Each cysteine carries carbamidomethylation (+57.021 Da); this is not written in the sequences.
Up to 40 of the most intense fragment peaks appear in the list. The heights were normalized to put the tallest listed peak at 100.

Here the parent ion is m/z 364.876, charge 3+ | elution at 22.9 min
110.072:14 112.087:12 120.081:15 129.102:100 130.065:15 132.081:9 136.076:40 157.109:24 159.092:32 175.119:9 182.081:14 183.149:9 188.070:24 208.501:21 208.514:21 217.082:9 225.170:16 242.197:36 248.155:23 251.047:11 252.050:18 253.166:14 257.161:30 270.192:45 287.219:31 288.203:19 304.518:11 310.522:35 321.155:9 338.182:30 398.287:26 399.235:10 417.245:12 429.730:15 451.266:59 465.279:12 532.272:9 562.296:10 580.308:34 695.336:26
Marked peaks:
  182.081 y1+ +Y
  338.182 y2+ +R
  451.266 y3+ +I
  580.308 y4+ +E
  695.336 y5+ +D
  270.192 b2+ +RL
  398.287 b3+ +K
  257.161 b4++ +D
  321.155 y2-NH3+
  562.296 y4-H2O+
  253.166 b2-NH3+
  248.155 b4-H2O++
  242.197 a2+
  399.235 EIR internal
  112.087 immonium R-NH3
  136.076 immonium Y
Possible sequences:
* RLKDEIRY | 99%
Chemical formula: C48H81N15O14
Calculated mass: 1091.6087 Da
Cleavages seen: 6 of 7
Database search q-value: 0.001
Order not shown by the fragments: R1-L2

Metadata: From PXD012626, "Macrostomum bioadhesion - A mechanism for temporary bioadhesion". In terms of species, the sample is from Macrostomum lignano. Sample conditions: strain: DV1; material: adhesive footprints. Proteolytic enzyme: chymotrypsin. How were the spectra acquired? On Q Exactive, using HCD.